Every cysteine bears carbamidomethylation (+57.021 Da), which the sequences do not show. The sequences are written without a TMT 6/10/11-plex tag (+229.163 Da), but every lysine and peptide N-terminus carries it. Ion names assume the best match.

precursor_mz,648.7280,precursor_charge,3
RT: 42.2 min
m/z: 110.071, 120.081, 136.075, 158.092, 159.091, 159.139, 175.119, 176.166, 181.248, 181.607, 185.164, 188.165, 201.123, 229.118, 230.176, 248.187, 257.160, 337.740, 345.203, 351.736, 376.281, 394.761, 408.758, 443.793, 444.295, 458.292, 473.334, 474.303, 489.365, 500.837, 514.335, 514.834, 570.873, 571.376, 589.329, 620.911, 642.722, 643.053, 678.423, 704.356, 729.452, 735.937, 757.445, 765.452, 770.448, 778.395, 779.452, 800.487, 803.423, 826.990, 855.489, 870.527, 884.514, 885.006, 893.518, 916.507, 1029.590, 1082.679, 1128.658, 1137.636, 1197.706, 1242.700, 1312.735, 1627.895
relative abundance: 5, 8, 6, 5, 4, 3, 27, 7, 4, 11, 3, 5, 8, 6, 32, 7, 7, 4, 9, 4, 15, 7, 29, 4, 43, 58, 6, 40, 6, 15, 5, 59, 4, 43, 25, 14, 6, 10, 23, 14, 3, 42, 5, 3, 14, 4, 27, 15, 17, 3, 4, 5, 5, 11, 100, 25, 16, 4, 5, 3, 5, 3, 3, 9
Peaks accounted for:
175.12  y1 +R
474.30  y4 +SIV
589.33  y5 +D
704.36  y6 +D
803.42  y7 +V
916.51  y8 +L
1029.59  y9 +L
1128.66  y10 +V
1242.70  y11 +N
800.49  y12^2+ +K
345.20  b1 +D
351.74  b2^2+ +K
408.76  b3^2+ +N
458.29  b4^2+ +V
514.83  b5^2+ +L
571.38  b6^2+ +L
620.91  b7^2+ +V
678.42  b8^2+ +D
735.94  b9^2+ +D
779.45  b10^2+ +S
158.09  y1-NH3
257.16  y2-NH3
770.45  b10-H2O^2+
826.99  b11-H2O^2+
642.72  precursor-H2O^3+
643.05  precursor-NH3^3+
201.12  int SI
Best match: DKNVLLVDDSIVR
Confidence in the match: 99%
Theoretical neutral mass: 1943.1457 Da | Matched intensity: 59% | Bond coverage: 11 of 12 | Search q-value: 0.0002 | Precursor neutral mass: 1943.162 Da | Order not shown by the fragments: I11-V12

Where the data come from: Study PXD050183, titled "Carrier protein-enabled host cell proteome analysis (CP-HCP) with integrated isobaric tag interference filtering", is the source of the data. Sample organism: Escherichia coli. Sample details: strain: DH5-alpha; material: cell lysate digest; medium: LB broth. The digest was prepared with trypsin. Fragmentation by HCD; spectra measured on Orbitrap Fusion.